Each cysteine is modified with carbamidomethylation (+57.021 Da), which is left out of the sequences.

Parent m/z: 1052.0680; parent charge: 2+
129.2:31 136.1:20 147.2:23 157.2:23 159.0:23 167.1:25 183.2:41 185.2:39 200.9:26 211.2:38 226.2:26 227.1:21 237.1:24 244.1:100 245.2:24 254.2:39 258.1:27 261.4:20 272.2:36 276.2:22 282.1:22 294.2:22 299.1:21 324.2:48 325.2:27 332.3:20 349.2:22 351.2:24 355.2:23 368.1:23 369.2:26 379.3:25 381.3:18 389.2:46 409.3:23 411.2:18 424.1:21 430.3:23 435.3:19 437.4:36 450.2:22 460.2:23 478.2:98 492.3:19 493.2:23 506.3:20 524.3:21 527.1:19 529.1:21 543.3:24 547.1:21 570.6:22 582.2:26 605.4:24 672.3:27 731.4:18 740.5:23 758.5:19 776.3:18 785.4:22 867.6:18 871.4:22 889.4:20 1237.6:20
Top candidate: PSSTSSASALYGQPLLLSVPK [high]
PTMs: none
Molecular formula: C94H155N23O31
Calculated monoisotopic mass: 2102.1259 Da
Precursor mass error: -2.1 ppm
Protein: Ubiquitin carboxyl-terminal hydrolase 4 (USP4, Q13107)
Order taken from the database: P1-S2, T4-S5, A7-A9, Y11-Q13, P14-L16, S18-P20
Marked peaks: 129.2: y1-H2O; 136.1: immonium Y; 147.2: y1; 157.2: a2; 167.1: b2-H2O; 185.2: b2; 226.2: y2-H2O; 244.1: y2 or a3; 254.2: b3-H2O; 272.2: b3; 355.2: b4-H2O; 430.3: y4; 460.2: b5; 529.1: b6-H2O; 543.3: y5; 547.1: b6; 758.5: b9-H2O; 776.3: b9; 871.4: b10-H2O; 889.4: b10; 1237.6: b13

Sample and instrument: Source organism: Homo sapiens. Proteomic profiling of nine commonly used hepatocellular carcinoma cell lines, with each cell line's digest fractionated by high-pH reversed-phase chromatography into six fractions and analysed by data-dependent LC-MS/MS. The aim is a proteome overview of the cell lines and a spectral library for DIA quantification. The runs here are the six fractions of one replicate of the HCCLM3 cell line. Recorded for this sample: run type: fraction series; strain: HCCLM3; material: cultured cells; health: hepatocellular carcinoma; medium: DMEM with 10% fetal bovine serum; extract: whole-cell lysate tryptic peptides, high-pH reversed-phase fractionated; fraction: 1. The protein sample was treated with trypsin for digestion. Fragmentation: HCD; instrument: Q Exactive HF. Expect fragment mass errors of up to 0.5 m/z.